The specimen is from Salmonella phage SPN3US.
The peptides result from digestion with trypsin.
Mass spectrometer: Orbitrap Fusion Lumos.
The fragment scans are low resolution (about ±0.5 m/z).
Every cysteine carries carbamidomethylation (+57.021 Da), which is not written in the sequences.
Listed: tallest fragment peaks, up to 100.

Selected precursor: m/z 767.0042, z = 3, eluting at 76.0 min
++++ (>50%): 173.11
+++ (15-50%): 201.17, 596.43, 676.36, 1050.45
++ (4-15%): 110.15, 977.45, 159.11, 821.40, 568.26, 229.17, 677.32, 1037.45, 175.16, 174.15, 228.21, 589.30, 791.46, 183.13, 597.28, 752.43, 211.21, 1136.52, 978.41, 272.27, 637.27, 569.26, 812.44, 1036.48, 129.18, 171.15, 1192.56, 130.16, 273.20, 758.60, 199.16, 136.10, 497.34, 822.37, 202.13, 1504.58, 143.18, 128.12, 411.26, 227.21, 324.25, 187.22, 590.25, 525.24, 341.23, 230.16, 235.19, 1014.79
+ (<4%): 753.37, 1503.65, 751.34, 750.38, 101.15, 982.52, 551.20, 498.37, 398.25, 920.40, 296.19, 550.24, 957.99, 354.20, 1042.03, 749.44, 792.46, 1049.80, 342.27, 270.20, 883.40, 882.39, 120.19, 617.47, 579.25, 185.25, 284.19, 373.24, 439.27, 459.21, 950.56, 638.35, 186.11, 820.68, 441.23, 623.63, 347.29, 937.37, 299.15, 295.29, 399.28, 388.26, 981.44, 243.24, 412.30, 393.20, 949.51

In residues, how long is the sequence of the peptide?
19 residues long.

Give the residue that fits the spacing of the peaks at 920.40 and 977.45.
Subtraction gives 57.05, which matches the residue mass of glycine (G) (57.02).

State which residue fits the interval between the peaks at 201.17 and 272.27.
The gap amounts to 71.10; the matching residue is alanine (A) at residue mass 71.04.

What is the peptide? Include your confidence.
TVANSWHPENWGEDSPWMR (prob. 0.99)

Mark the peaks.
173.11 -> a2 | 201.17 -> b2 | 676.36 -> y5 | 110.15 -> immonium H | 977.45 -> y8 | 159.11 -> immonium W | 677.32 -> y5 M+1 | 175.16 -> y1 | 589.30 -> y4 | 791.46 -> y6 | 183.13 -> b2-18 | 752.43 -> y12(2+) | 1136.52 -> b10 | 978.41 -> y8 M+1 | 272.27 -> b3 | 590.25 -> y4 M+1 | 1503.65 -> y12 | 920.40 -> y7 | 792.46 -> y6 M+1